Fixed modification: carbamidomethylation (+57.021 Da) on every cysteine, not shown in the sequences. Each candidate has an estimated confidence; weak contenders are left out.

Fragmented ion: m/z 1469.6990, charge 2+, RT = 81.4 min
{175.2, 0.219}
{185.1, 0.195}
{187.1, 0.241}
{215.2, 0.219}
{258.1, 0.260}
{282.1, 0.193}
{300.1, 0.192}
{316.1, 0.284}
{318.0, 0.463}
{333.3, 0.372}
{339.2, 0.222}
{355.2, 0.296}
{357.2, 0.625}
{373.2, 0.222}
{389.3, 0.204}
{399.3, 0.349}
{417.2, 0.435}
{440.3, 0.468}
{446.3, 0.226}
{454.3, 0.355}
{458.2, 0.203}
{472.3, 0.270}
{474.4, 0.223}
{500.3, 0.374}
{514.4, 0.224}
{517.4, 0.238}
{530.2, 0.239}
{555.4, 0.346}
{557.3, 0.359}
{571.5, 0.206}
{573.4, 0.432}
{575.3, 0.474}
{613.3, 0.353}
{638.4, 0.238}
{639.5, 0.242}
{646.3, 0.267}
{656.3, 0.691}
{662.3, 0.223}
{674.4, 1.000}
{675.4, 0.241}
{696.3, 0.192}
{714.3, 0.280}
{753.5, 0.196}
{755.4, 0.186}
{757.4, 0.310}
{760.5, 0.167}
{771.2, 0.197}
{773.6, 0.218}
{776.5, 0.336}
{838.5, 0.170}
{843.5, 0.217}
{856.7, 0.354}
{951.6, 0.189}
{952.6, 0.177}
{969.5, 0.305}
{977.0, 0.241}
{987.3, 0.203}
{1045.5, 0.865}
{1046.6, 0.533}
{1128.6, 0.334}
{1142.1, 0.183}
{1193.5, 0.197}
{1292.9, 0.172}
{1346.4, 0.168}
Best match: TTDVTGVVTLPEGTEM(ox)VM(ox)PGDNTDISVK (prob. 90%)
PTMs: oxidation on M16 and oxidation on M18
Formula: C122H204N30O49S2
Share of listed intensity explained: 44%
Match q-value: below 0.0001
Protein: Elongation factor Tu (tuf, A0QS98)
Location: 337-364
Organism: Mycolicibacterium smegmatis
Precursor neutral mass: 2937.383 Da
Order not fixed by the main ion series: T1-V4, T5-G6, T9-M18, P19-D21, T23-D24, S26-K28
Annotation: 175.2 (a2) | 185.1 (b2-H2O) | 300.1 (b3-H2O) | 316.1 (y3-NH3) | 333.3 (y3) | 389.3 (a4) | 399.3 (b4-H2O) | 417.2 (b4) | 446.3 (y4) | 500.3 (b5-H2O) | 557.3 (b6-H2O) | 575.3 (b6) | 646.3 (a7) | 656.3 (b7-H2O) | 662.3 (y6) | 674.4 (b7) | 675.4 (b7 13C) | 755.4 (b8-H2O) | 773.6 (b8) | 776.5 (y7) | 969.5 (b10-H2O) | 1045.5 (y10) | 1046.6 (y10 13C)

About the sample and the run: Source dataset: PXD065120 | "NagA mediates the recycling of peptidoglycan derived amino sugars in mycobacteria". The sample analysed here came from Mycolicibacterium smegmatis. Sample conditions: material: whole cells; medium: Middlebrook 7H9; time: mid-exponential phase (OD600 0.8); genotype: wild type. Protein cleavage by trypsin. Instrument for these spectra: Orbitrap Fusion. Fragment m/z values are accurate only to about 0.5.